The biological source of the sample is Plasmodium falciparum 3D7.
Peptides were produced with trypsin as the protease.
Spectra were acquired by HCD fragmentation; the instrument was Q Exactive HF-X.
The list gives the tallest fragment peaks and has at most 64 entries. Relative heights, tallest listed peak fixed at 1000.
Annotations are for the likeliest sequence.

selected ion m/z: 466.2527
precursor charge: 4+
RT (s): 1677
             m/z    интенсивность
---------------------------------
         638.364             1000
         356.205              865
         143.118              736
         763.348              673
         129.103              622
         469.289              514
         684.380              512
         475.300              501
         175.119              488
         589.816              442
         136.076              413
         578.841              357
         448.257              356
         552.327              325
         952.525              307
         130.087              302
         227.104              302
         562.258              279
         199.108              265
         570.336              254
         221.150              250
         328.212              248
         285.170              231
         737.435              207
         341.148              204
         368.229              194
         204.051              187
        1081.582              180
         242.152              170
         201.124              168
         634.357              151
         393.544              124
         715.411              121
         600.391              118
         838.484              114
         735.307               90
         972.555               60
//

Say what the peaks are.
y1 = 175.119 | y4 = 475.300 | y5 = 638.364 | y6 = 737.435 | y7 = 838.484 | y8 = 952.525 | y10²⁺ = 589.816 | y10³⁺ = 393.544 | b2 = 285.170 | b3 = 356.205 | b4 = 469.289 | b5 = 570.336 | b6 = 684.380 | b5-H2O = 552.327 | a3 = 328.212 | int PE-CO = 199.108 | int TV = 201.124 | int PE = 227.104 | int NPE = 341.148 | immonium Y = 136.076

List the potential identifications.
RQAITNPENTVYATKR
Conf.: high, 99%

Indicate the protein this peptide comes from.
Heat shock protein 70 (PF3D7_1134000, Q8II24), residues 95 to 110.

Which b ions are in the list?
b2, b3, b4, b5 and b6.

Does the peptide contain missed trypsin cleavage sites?
Yes, 2; the enzyme did not cut after R1 and K15.